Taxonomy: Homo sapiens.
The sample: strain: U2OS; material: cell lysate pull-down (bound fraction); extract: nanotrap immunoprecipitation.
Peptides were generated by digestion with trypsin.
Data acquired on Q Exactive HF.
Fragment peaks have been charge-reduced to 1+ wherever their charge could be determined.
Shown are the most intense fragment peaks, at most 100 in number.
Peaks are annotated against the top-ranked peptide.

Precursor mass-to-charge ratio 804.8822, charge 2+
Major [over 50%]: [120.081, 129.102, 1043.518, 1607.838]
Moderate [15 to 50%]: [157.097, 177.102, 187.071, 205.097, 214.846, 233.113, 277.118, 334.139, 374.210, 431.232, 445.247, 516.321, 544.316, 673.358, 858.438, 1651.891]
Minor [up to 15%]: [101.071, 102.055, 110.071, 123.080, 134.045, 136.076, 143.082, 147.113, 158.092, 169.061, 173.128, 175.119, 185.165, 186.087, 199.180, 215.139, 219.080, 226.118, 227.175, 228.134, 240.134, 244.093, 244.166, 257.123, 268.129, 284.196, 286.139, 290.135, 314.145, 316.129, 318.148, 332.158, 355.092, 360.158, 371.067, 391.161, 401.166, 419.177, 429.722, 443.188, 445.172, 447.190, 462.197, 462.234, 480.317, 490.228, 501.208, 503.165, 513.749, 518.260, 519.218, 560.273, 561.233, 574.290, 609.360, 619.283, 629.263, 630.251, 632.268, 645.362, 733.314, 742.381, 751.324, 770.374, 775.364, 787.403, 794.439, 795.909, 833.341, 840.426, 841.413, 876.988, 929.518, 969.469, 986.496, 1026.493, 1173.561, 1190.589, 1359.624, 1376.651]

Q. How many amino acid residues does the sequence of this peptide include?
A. 15 residues long.

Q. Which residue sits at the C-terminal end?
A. The residue is aspartate (D).

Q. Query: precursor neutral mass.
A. 1607.750 Da, i.e. (m/z − 1.00728) × 2.

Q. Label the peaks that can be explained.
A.
| m/z | ion |
|---|---|
| 134.045 | y1 |
| 233.113 | y2 |
| 290.135 | y3 |
| 419.177 | y4 |
| 751.324 | y7 |
| 227.175 | b2 |
| 374.210 | b3 |
| 445.247 | b4 |
| 544.316 | b5 |
| 673.358 | b6 |
| 787.403 | b7 |
| 858.438 | b8 |
| 986.496 | b9 |
| 1043.518 | b10 |
| 1190.589 | b11 |
| 1376.651 | b13 |
| 401.166 | y4-H2O |
| 733.314 | y7-H2O |
| 480.317 | b5-CH4SO |
| 609.360 | b6-CH4SO |
| 770.374 | b7-NH3 |
| 794.439 | b8-CH4SO |
| 840.426 | b8-H2O |
| 841.413 | b8-NH3 |
| 969.469 | b9-NH3 |
| 1026.493 | b10-NH3 |
| 1173.561 | b11-NH3 |
| 1359.624 | b13-NH3 |
| 199.180 | a2 |
| 516.321 | a5 |
| 645.362 | a6 |
| 129.102 | GV-CO internal |
| 157.097 | GV internal |
| 158.092 | NA-CO internal |
| 169.061 | EG-H2O internal |
| 177.102 | GF-CO internal |
| 186.087 | NA internal |
| 187.071 | EG internal |
| 205.097 | GF internal |
| 219.080 | M[Oxidation]A internal |
| 244.093 | EN internal |
| 257.123 | AQG internal |
| 268.129 | EGV-H2O internal |
| 277.118 | FE internal |
| 286.139 | EGV internal |
| 314.145 | NAQ internal |
| 316.129 | GFE-H2O internal |
| 318.148 | M[Oxidation]AV internal |
| 334.139 | GFE internal |
| 391.161 | GFEG internal |
| 431.232 | LM[Oxidation]AV internal |
| 443.188 | ENAQ internal |
| 447.190 | M[Oxidation]AVE internal |
| 462.197 | QGFE internal |
| 101.071 | imm. Q |
| 102.055 | imm. E |
| 120.081 | imm. F |

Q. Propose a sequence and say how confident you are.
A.
1. LLM[Oxidation]AVENAQGFEGVD - firm, 99%

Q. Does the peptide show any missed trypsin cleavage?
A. There are none.

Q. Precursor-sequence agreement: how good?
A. The deviation from the calculated m/z of 804.8823 is -0.2 ppm.

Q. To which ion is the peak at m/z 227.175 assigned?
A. m/z 227.175 represents b2, namely the first 2 residues (LL), charge 1+.